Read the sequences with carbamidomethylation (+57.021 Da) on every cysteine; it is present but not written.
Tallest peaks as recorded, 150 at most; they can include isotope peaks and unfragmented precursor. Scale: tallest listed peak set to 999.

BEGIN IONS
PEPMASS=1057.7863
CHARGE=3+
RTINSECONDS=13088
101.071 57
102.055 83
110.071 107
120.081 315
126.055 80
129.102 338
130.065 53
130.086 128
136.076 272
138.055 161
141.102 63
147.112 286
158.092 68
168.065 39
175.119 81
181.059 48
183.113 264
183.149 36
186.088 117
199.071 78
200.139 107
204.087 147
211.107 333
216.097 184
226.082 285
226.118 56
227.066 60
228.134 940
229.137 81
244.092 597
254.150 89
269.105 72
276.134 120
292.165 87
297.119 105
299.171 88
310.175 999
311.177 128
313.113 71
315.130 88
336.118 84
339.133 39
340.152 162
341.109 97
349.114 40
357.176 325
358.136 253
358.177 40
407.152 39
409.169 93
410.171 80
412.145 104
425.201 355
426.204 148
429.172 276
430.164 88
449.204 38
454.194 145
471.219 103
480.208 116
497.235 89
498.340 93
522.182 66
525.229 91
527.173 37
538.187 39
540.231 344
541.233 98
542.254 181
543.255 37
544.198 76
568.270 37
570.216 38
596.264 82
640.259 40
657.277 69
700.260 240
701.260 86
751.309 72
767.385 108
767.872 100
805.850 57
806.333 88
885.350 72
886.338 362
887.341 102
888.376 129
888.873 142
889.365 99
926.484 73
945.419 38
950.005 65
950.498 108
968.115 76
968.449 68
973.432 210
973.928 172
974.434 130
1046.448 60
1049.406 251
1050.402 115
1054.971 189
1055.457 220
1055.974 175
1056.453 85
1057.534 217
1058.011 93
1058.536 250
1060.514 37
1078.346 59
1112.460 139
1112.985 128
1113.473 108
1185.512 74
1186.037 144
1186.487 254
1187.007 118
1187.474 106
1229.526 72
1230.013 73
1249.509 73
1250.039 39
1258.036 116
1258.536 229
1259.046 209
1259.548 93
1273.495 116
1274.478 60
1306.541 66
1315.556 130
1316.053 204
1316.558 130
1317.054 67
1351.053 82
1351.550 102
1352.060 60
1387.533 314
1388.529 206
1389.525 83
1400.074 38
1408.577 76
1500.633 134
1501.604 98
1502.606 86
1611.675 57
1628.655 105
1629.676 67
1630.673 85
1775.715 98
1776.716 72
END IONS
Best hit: INENADGSFDYGLFQINSHYWCN[+0.9840]DYK
Match confidence: secure, 99%
Close rivals: none in contention
Calculated monoisotopic mass: 3170.3352 Da; Intensity explained: 69%; Protein match: Lysozyme-like protein 6 (LYZL6, O75951); Stretches of unproven order: I1-N2, S8-F9, G12-L13, S18-H19
Fragment annotation:
* 101.071 = Imm-Q
* 102.055 = Imm-E
* 110.071 = Imm-H
* 120.081 = Imm-F
* 129.102 = y1-H2O
* 130.086 = y1-NH3
* 136.076 = Imm-Y
* 147.112 = y1
* 158.092 = internal NA-CO
* 186.088 = internal NA
* 200.139 = a2
* 211.107 = b2-NH3
* 216.097 = internal NE-CO
* 226.082 = internal NE-H2O
* 228.134 = b2
* 229.137 = b2 iso1
* 244.092 = internal NE
* 276.134 = internal FQ
* 292.165 = y2-H2O
* 297.119 = internal ENA-H2O
* 310.175 = y2
* 311.177 = y2 iso1
* 315.130 = internal ENA
* 336.118 = internal DYG
* 340.152 = b3-NH3
* 357.176 = b3
* 358.136 = internal NEN
* 358.177 = b3 iso1
* 407.152 = internal DGSF
* 425.201 = y3
* 426.204 = y3 iso1
* 429.172 = internal NENA
* 449.204 = internal DYGL
* 454.194 = b4-NH3
* 471.219 = b4
* 525.229 = b5-NH3
* 540.231 = y4
* 541.233 = y4 iso1
* 542.254 = b5
* 543.255 = b5 iso1
* 640.259 = b6-NH3
* 657.277 = b6
* 700.260 = y5
* 701.260 = y5 iso1
* 805.850 = y12-H2O 2+
* 806.333 = y12-NH3 2+
* 886.338 = y6
* 887.341 = y6 iso1
* 888.376 = y13 2+
* 888.873 = y13 2+ iso1
* 973.432 = y15 2+
* 973.928 = y15 2+ iso1
* 974.434 = y15 2+ iso2
* 1046.448 = y16-NH3 2+
* 1049.406 = y7
* 1050.402 = y7 iso1
* 1054.971 = y16 2+
* 1112.460 = y17 2+
* 1229.526 = y19 2+
* 1249.509 = y20-NH3 2+
* 1258.036 = y20 2+
* 1258.536 = y20 2+ iso1
* 1259.046 = y20 2+ iso2
* 1259.548 = y20 2+ iso3
* 1273.495 = y9
* 1306.541 = y21-H2O 2+
* 1315.556 = y21 2+
* 1316.053 = y21 2+ iso1
* 1316.558 = y21 2+ iso2
* 1317.054 = y21 2+ iso3
* 1351.053 = y22 2+
* 1351.550 = y22 2+ iso1
* 1352.060 = y22 2+ iso2
* 1387.533 = y10
* 1388.529 = y10 iso1
* 1389.525 = y10 iso2
* 1500.633 = y11
* 1611.675 = y12-NH3
* 1628.655 = y12
* 1775.715 = y13
* 1776.716 = y13 iso1

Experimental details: Sampled organism(s): Homo sapiens. Recorded for this sample: material: ejaculated spermatozoa. Proteolysis was carried out with trypsin. Precursors were fragmented using HCD.